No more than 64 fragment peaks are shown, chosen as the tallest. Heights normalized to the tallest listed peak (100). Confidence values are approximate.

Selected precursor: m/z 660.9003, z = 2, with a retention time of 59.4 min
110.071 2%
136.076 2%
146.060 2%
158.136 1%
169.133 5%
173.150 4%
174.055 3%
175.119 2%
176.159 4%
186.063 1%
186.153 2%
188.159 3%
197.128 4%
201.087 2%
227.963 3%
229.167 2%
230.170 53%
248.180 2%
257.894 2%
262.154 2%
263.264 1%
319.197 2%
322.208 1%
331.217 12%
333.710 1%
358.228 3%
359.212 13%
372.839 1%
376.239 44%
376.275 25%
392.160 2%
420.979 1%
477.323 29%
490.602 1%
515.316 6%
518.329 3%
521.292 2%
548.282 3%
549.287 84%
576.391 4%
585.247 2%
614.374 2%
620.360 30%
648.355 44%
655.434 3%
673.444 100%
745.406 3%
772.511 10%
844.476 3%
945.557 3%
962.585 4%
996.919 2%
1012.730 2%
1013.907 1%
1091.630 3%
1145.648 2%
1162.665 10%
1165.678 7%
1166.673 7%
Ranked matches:
1. [TMT6plex]-EW[Trp->Kynurenin]VPVTK[TMT6plex] (fairly confident, 90%)
Calculated monoisotopic mass: 1319.7855 Da; Error: +0.4 ppm; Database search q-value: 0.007; Order not fixed by the main ion series: none
Fragment ions:
  169.133 int VP-CO
  197.128 int VP
  230.170 cleaved tag
  331.217 a1
  359.212 b1
  376.275 y1
  477.323 y2
  521.292 a2
  549.287 b2
  576.391 y3
  620.360 a3
  648.355 b3
  655.434 y4-H2O
  673.444 y4
  745.406 b4
  772.511 y5
  844.476 b5
  945.557 y6-NH3
  962.585 y6

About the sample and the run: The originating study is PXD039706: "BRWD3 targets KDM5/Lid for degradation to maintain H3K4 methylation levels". The material is from Drosophila melanogaster. Sample conditions: material: embryos; time: 18-24 h after egg laying; extract: anti-HA immunoprecipitation; mixed conditions: BRWD3-HA IP and Oregon-R control IP, 3 replicates each. The digest was prepared with trypsin. The spectra come from Orbitrap Fusion, and fragmentation was by HCD.